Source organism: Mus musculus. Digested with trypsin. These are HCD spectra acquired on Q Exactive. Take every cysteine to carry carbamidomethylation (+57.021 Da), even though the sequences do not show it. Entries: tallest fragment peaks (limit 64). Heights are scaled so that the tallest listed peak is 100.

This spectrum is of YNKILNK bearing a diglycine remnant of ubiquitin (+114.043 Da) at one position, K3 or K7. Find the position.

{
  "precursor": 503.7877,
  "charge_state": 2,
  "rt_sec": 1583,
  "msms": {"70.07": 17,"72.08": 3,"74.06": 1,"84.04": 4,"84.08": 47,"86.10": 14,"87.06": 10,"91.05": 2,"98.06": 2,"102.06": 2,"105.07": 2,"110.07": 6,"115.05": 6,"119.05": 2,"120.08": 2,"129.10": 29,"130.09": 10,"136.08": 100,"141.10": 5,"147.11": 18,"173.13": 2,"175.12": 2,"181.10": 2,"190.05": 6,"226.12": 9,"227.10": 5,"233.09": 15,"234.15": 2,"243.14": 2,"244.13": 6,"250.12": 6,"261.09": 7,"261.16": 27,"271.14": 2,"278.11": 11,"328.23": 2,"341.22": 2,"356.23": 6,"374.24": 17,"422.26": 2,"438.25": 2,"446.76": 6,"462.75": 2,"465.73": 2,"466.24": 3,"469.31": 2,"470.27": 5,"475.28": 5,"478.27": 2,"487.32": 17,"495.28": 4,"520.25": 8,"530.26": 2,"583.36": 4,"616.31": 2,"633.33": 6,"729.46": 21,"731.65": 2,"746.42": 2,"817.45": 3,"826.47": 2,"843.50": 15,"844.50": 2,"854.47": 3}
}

The modification is placed on K3, which gives YNK[GG]ILNK. Placement on K3 fits y1 at 147.11, y3 at 374.24 and y4 at 487.32; placement on K7 does not.

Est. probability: 99%
Annotated peaks: 147.11 -> y1, 261.16 -> y2, 374.24 -> y3, 487.32 -> y4, 729.46 -> y5, 843.50 -> y6, 422.26 -> y6^2, 278.11 -> b2, 520.25 -> b3, 633.33 -> b4, 746.42 -> b5, 129.10 -> y1-18, 130.09 -> y1-17, 243.14 -> y2-18, 244.13 -> y2-17, 356.23 -> y3-18, 469.31 -> y4-18, 826.47 -> y6-17, 261.09 -> b2-17, 616.31 -> b4-17, 250.12 -> a2, 341.22 -> internal ILN, 470.27 -> internal NK[GG]I, 84.08 -> Imm-K-17, 86.10 -> Imm-L/I, 87.06 -> Imm-N, 136.08 -> Imm-Y